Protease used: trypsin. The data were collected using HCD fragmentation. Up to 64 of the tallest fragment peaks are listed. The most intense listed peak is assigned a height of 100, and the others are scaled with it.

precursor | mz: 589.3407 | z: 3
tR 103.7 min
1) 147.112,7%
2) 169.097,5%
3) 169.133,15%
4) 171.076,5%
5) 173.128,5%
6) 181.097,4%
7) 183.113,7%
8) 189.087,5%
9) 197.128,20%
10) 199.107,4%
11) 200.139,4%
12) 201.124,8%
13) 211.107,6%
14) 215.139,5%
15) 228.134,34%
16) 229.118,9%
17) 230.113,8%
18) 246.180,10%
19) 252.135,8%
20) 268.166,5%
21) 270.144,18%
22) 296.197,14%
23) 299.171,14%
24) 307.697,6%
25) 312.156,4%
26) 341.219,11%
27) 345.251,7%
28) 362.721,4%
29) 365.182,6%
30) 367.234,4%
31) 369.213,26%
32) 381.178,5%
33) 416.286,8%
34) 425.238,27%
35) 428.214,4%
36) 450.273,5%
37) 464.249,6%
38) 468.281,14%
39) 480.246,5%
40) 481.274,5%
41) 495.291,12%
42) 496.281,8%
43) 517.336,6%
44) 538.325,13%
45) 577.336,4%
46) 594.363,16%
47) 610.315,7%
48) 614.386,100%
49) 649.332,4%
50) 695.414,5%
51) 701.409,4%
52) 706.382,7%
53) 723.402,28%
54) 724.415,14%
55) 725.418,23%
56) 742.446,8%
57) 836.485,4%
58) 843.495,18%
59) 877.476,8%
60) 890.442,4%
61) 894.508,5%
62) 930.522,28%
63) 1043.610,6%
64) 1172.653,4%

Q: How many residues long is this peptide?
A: Its length is 17 residues.

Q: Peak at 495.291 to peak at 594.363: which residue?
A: A residue mass of 99.068, that of valine (V), matches the observed gap of 99.072.

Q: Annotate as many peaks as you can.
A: [(147.112, "y1"), (169.097, "internal AP"), (169.133, "internal PV-CO"), (171.076, "internal ST-H2O"), (173.128, "y3^2"), (181.097, "internal PT-H2O"), (183.113, "internal IS-H2O"), (189.087, "internal ST"), (197.128, "internal PV"), (199.107, "internal PT"), (200.139, "a2"), (201.124, "internal IS"), (211.107, "b2-NH3"), (228.134, "b2"), (229.118, "internal VE"), (230.113, "internal TQ"), (246.180, "y2"), (252.135, "internal PTA-H2O"), (268.166, "internal APV"), (270.144, "internal PTA"), (296.197, "internal PVV"), (299.171, "b3"), (307.697, "y6^2"), (345.251, "y3"), (362.721, "y7-H2O^2"), (367.234, "internal APVV"), (369.213, "internal PTAV"), (416.286, "y4"), (425.238, "internal PVVE"), (428.214, "internal TQPT"), (468.281, "internal PTAVV"), (495.291, "b5"), (517.336, "y5"), (538.325, "internal PVVEI"), (577.336, "b6-NH3"), (594.363, "b6"), (614.386, "y6"), (706.382, "b7-NH3"), (723.402, "b7"), (725.418, "y7-NH3"), (742.446, "y7"), (836.485, "b8"), (843.495, "y8"), (930.522, "y9"), (1043.610, "y10"), (1172.653, "y11")]

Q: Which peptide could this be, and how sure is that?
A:
* INAPVVEISTQPTAVVK: very strong

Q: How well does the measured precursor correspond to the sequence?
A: Against the calculated m/z of 589.3401, the error is +1.0 ppm.

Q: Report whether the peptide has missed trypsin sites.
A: No missed sites.